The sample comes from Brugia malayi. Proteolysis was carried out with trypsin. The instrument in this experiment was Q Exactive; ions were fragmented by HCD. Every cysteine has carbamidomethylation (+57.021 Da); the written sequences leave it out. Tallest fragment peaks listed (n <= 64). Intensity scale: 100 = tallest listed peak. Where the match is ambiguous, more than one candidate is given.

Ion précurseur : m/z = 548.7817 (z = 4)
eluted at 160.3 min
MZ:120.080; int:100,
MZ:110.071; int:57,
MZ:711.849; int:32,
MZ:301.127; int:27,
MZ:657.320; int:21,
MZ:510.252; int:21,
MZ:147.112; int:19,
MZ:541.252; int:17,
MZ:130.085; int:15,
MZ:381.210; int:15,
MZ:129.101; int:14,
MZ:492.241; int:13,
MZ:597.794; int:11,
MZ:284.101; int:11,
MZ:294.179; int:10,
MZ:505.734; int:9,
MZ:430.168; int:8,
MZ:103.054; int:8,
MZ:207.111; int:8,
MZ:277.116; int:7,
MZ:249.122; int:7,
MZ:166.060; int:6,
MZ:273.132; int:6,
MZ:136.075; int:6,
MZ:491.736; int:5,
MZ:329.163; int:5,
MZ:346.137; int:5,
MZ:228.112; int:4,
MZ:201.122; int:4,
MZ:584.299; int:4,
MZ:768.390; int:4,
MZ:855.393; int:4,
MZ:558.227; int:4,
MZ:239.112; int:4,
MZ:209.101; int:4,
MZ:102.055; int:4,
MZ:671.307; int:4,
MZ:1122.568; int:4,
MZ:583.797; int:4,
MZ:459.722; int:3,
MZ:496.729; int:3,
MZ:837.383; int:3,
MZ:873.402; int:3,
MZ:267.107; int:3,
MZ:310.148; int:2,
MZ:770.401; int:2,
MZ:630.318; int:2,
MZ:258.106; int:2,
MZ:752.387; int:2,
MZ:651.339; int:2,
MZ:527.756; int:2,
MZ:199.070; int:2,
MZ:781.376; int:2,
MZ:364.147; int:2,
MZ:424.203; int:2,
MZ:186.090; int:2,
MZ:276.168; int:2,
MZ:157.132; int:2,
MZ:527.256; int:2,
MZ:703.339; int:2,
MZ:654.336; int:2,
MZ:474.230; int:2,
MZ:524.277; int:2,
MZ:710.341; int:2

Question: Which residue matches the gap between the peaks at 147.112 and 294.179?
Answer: The gap equals 147.067 and corresponds to phenylalanine (F), which has a residue mass of 147.068.

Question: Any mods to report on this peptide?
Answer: No, there is none to report.

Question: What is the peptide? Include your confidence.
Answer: YHEQLTTHALIDLFESFK
Probability: 99%
Runners-up: none

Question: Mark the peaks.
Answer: 147.112 (y1 +K), 294.179 (y2 +F), 381.210 (y3 +S), 510.252 (y4 +E), 657.320 (y5 +F), 329.163 (y5^2), 770.401 (y6 +L), 301.127 (b2 +YH), 430.168 (b3 +E), 558.227 (b4 +Q), 671.307 (b5 +L), 873.402 (b7 +TT), 505.734 (b8^2 +H), 541.252 (b9^2 +A), 597.794 (b10^2 +L), 654.336 (b11^2 +I), 711.849 (b12^2 +D), 768.390 (b13^2 +L), 129.101 (y1-18), 130.085 (y1-17), 276.168 (y2-18), 492.241 (y4-18), 752.387 (y6-18), 651.339 (y11-18^2), 855.393 (b7-18), 496.729 (b8-18^2), 703.339 (b12-17^2), 273.132 (a2), 209.101 (int(HA)), 239.112 (int(TH)), 249.122 (int(FE-28)), 258.106 (int(EQ)), 267.107 (int(HE)), 277.116 (int(FE)), 310.148 (int(THA)), 346.137 (int(FES-18)), 364.147 (int(FES)), 102.055 (imm. E), 110.071 (imm. H), 120.080 (imm. F), 136.075 (imm. Y)

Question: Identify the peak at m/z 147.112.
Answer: m/z 147.112 is identified as y1, representing the last residue (K), charge 1+.